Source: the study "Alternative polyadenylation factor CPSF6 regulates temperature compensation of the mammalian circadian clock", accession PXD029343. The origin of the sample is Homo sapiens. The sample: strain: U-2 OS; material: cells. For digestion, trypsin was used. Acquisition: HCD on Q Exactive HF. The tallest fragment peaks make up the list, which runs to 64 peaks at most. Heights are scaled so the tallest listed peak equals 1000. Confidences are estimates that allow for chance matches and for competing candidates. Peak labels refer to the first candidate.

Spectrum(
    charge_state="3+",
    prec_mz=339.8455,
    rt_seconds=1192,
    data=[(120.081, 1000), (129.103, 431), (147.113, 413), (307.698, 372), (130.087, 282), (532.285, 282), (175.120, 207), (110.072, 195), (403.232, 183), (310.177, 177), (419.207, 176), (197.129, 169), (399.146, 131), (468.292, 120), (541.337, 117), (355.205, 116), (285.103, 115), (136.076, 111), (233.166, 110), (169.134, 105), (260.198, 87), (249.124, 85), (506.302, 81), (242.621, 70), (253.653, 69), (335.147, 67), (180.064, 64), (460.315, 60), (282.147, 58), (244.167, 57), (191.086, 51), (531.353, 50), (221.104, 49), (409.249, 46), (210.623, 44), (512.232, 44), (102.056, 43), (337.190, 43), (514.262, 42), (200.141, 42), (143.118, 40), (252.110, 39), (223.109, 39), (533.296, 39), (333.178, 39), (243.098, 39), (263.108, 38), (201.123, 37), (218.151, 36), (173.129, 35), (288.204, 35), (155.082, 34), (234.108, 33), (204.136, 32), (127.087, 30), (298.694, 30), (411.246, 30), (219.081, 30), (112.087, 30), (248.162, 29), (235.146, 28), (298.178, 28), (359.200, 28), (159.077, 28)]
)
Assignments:
y1 147.113
y2 310.177
y3 409.249
y4 506.302
y4^2 253.653
b2 285.103
b3 399.146
b4 512.232
y1-H2O 129.103
y1-NH3 130.087
b2-CH4SO 221.104
b3-CH4SO 335.147
imm H 110.072
imm Y 136.076
Call: M[+15.9949]HNIPVYK, probability 99%
Calculated mass: 1016.5113 Da
Precursor mass error: +3.3 ppm
Bond coverage: 6 of 7
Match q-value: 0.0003
Taxon: Homo sapiens
Measured neutral mass: 1016.515 Da